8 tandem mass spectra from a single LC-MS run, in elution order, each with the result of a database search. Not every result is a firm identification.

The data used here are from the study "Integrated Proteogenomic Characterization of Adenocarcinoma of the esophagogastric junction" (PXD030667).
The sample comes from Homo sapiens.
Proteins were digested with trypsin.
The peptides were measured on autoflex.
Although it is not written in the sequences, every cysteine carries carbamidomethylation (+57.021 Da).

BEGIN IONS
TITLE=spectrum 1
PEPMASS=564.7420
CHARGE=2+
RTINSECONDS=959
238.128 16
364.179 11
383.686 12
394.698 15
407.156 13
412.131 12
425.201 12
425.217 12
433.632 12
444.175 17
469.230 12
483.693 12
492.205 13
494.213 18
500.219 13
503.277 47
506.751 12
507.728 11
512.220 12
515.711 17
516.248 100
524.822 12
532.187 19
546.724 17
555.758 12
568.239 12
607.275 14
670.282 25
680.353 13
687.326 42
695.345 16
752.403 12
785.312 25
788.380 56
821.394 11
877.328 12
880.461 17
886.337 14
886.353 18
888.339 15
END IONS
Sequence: ELTDS(+79.97)PATSK (secure, 98%)
Matched intensity: 33% | From protein: Zinc finger homeobox protein 3 (ZFHX3, Q15911) | Neutral mass: 1127.469 Da
Assigned peaks: 394.698 is y8-H3PO4++, 500.219 is y9++, 503.277 is y5, 670.282 is y6, 687.326 is y7-H3PO4, 785.312 is y7, 788.380 is y8-H3PO4, 877.328 is b8-H2O, 886.353 is y8

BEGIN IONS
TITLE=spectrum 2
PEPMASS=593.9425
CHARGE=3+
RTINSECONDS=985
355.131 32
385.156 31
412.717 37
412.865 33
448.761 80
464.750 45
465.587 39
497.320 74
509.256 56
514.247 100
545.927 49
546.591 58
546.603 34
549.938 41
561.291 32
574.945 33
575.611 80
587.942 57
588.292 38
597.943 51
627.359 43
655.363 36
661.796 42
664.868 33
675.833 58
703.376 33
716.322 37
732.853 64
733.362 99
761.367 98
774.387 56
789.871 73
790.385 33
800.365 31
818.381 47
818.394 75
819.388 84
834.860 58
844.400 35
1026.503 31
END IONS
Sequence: GSGGGGGPQVPHQS(+79.97)PPKR (probable, 90%)
Matched intensity: 35% | From protein: Protein FAM53C (FAM53C, Q9NYF3) | Neutral mass: 1778.806 Da
Assigned peaks: 355.131 is b6-H2O, 464.750 is y8-H3PO4++, 497.320 is y4, 545.927 is y16+++, 561.291 is parent-H3PO4+++, 587.942 is parent-H2O+++, 655.363 is y12-H3PO4++, 675.833 is y11++, 732.853 is y13++, 761.367 is y14++, 789.871 is y15++, 818.394 is y16++, 1026.503 is y8

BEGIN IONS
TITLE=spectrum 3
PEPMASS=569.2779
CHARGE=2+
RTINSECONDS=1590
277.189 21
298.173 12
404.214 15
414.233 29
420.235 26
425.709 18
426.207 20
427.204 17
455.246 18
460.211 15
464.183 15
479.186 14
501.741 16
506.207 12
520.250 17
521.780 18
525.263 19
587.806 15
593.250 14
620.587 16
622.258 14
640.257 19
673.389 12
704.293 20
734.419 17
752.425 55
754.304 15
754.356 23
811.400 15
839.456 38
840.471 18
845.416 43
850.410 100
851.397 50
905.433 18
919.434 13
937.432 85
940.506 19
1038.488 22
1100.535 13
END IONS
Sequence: VTSPLQS(+79.97)PTK (favoured, 65%); or VTSPLQSPT(+79.97)K (outside chance, 25%)
Same sequence; the site is what is uncertain.
From protein: Pleckstrin homology domain-containing family A member 7 (PLEKHA7, Q6IQ23) | Neutral mass: 1136.541 Da
Assigned peaks for the leading candidate: 414.233 is y4-H3PO4, 420.235 is y8-H3PO4++, 425.709 is y7++, 426.207 is y7++ isotope, 460.211 is y8-H2O++, 622.258 is y5-H2O, 752.425 is y7-H3PO4, 839.456 is y8-H3PO4, 850.410 is y7, 919.434 is y8-H2O, 937.432 is y8, 940.506 is y9-H3PO4, 1038.488 is y9

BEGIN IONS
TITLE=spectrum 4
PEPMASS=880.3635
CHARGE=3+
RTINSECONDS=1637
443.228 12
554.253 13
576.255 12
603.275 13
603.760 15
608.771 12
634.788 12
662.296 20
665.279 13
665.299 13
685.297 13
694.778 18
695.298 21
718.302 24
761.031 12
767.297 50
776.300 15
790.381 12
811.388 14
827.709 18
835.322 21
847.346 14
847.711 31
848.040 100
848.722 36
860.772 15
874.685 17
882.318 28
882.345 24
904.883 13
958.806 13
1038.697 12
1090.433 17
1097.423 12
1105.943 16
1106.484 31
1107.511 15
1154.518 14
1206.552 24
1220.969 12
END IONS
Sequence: SISDGHSWHVPDS(+79.97)PSCPEHHYK (outside chance, 35%); or SISDGHSWHVPDSPS(+79.97)CPEHHYK (outside chance, 25%); or another sequence or form (uncertain, 40%)
Same sequence; the site is what is uncertain.
Neutral mass: 2638.069 Da
Assigned peaks for the leading candidate: 718.302 is y12-H3PO4++, 767.297 is y12++, 835.322 is b15++, 847.711 is parent-H3PO4+++, 874.685 is parent-NH3+++, 1090.433 is y17++, 1106.484 is b10, 1154.518 is y9

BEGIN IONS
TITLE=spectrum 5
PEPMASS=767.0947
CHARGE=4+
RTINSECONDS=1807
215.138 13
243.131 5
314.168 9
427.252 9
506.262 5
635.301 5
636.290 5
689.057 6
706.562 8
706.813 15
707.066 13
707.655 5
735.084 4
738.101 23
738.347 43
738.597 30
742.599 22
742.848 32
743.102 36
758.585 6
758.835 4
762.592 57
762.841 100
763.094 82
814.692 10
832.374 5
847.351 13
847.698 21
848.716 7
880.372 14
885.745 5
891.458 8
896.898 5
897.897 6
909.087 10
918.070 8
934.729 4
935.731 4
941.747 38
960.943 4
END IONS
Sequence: EIAIVHS(+79.97)DAEKEQEEEEQKQEMEVK (probable, 90%)
Matched intensity: 73% | From protein: Pinin (PNN, Q9H307) | Neutral mass: 3064.350 Da
Assigned peaks: 215.138 is a2, 243.131 is b2, 314.168 is b3, 427.252 is b4, 506.262 is y4, 635.301 is y5, 706.562 is y23++++, 706.813 is y23++++ isotope, 707.066 is y23++++ 2nd isotope, 707.655 is y17+++, 742.599 is parent-H3PO4++++, 742.848 is parent-H3PO4++++ isotope, 743.102 is parent-H3PO4++++ 2nd isotope, 762.592 is parent-H2O++++, 762.841 is parent-NH3++++, 763.094 is parent-NH3++++ isotope, 832.374 is y13++, 847.351 is y20+++, 880.372 is y21+++, 891.458 is y7, 896.898 is y14++, 918.070 is y22+++, 941.747 is y23+++, 960.943 is y15++

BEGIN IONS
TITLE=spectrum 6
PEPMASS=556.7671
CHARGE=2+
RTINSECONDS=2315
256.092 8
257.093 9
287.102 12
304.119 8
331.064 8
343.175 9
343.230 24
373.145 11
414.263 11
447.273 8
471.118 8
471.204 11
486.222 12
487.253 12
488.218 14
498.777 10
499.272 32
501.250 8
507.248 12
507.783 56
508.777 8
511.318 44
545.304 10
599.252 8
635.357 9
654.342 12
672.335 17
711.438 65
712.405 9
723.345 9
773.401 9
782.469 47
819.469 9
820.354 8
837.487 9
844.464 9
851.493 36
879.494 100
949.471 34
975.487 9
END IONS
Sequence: YS(+79.97)ASLPAPVK (secure, 99%)
Matched intensity: 47% | From protein: Tetratricopeptide repeat protein 39B (TTC39B, Q5VTQ0) | Neutral mass: 1111.520 Da
Assigned peaks: 331.064 is b2, 343.230 is y3, 414.263 is y4, 471.118 is b4-H2O, 507.783 is parent-H3PO4++, 511.318 is y5, 672.335 is b7-H3PO4, 711.438 is y7, 782.469 is y8, 851.493 is y9-H3PO4, 949.471 is y9

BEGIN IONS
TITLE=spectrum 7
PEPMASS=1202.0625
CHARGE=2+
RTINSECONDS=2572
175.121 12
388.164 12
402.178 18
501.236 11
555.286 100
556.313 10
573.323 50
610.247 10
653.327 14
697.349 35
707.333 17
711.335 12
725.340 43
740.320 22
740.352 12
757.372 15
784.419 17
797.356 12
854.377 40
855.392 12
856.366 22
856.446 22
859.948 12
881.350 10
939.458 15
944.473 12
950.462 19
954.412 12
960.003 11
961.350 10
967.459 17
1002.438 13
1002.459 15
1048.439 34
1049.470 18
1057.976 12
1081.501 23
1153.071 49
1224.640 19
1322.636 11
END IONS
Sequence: VQCISHEINPSAIVDS(+79.97)PVETK (probable, 90%)
Matched intensity: 44% | From protein: Serine/threonine-protein kinase Nek1 (NEK1, Q96PY6) | Neutral mass: 2402.110 Da
Assigned peaks: 388.164 is b3, 402.178 is QCI internal, 573.323 is y5, 707.333 is b6-H2O, 725.340 is b6, 740.320 is y6, 757.372 is y7-H3PO4, 854.377 is b7, 856.446 is y8-H3PO4, 954.412 is y8, 967.459 is b8, 1081.501 is b9, 1153.071 is parent-H3PO4++, 1224.640 is y12-H3PO4, 1322.636 is y12

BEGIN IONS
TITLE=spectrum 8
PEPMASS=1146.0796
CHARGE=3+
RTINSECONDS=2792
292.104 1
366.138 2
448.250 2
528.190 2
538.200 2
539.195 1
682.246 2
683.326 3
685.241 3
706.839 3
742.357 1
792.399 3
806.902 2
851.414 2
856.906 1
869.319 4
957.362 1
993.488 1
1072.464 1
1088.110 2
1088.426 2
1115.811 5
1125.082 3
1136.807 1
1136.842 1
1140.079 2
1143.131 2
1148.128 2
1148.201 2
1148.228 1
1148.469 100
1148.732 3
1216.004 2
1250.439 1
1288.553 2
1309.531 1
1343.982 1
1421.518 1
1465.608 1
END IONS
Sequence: M(+15.99)AGFDGSAWDEEEEEPPDHQY(+79.97)Y(+79.97)NDFPGK (uncertain, 60%); or another sequence or form (uncertain, 40%)
Neutral mass: 3435.217 Da
Assigned peaks: 448.250 is y4, 538.200 is b5, 682.246 is b7, 869.319 is y13++, 1140.079 is parent-H2O+++, 1250.439 is b21-NH3++, 1421.518 is y22++